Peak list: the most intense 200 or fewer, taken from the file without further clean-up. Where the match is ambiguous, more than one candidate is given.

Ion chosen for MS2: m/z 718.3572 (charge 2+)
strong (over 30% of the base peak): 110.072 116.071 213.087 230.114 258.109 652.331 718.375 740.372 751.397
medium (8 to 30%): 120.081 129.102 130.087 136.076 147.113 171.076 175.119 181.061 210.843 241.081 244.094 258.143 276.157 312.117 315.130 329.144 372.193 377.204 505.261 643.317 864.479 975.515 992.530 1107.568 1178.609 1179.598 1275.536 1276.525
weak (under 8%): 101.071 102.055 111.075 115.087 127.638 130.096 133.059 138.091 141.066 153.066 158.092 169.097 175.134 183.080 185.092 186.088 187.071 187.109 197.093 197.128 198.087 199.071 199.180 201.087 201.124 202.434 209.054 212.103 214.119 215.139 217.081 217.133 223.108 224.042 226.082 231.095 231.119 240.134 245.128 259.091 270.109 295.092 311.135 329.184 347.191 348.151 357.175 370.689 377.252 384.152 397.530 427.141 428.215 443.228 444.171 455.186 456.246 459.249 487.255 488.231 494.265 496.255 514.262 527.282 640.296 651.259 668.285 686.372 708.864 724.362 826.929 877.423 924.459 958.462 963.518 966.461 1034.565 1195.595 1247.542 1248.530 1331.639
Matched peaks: y1+ (147.113); y2+ (276.157); y3+ (377.204); y4+ (505.261); y5+ (652.331); y6+ (751.397); y7+ (864.479); y8+ (992.530); y9+ (1107.568); y10+ (1178.609); b2+ (258.109); b3+ (329.144); b4+ (444.171); y1-H2O+ (129.102); y1-NH3+ (130.087); y2-H2O+ (258.143); y4-H2O+ (487.255); y4-NH3+ (488.231); y8-NH3+ (975.515); b2-NH3+ (241.081); b3-H2O+ (311.135); b3-NH3+ (312.117); b4-NH3+ (427.141); b6-NH3+ (668.285); a2+ (230.114); internal AD (187.071); internal DQ (244.094); internal ADQ (315.130); internal DQL (357.175); internal ADQL (428.215); internal DQLV (456.246); immonium Q (101.071); immonium E (102.055); immonium F (120.081); a2+ isotope (231.119)
Assignment: NE[Methyl]ADQLVFQTEK - 0.90
Modified residues: methylation on E2
Elemental formula: C62H98N16O23
Calculated monoisotopic mass: 1434.6991 Da
Backbone bonds with an ion: 10 of 11
Source protein: Chaperone protein DnaK (dnaK, P17820)
Residues whose order the peaks leave open: N1-E2

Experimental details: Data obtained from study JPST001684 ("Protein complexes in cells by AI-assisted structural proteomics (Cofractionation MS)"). The sample was obtained from Bacillus subtilis subsp. subtilis str. 168. Recorded for this sample: strain: 168. Peptides were produced with trypsin as the protease. Spectrometer: Q Exactive.